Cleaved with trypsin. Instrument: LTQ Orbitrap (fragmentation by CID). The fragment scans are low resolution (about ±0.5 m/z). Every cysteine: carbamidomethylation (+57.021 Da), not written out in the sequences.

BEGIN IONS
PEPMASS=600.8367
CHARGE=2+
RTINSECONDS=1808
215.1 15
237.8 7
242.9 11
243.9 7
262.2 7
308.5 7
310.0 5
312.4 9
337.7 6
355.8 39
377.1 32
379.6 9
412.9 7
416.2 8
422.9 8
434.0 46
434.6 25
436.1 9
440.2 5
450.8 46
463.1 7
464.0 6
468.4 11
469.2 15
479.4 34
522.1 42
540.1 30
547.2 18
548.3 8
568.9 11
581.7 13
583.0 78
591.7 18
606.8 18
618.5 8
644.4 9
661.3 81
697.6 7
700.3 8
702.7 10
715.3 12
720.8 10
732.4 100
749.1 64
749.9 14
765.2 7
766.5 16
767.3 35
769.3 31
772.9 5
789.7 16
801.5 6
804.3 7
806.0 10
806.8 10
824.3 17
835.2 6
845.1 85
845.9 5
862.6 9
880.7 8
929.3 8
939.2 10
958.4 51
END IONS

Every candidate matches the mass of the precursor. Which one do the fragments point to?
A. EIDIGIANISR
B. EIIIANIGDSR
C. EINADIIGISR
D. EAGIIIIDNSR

Choice B (EIIIANIGDSR).

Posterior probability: 0.99
Peak annotations: a2 (215.1), b2 (242.9), y2 (262.2), b3 (355.8), y3 (377.1), y4 (434.0), b4 (469.2), b5 (540.1), y5 (547.2), y5+i (548.3), prec-H2O²⁺ (591.7), y6 (661.3), y7 (732.4), b7 (767.3), b8 (824.3), y8 (845.1), b9 (939.2), y9 (958.4)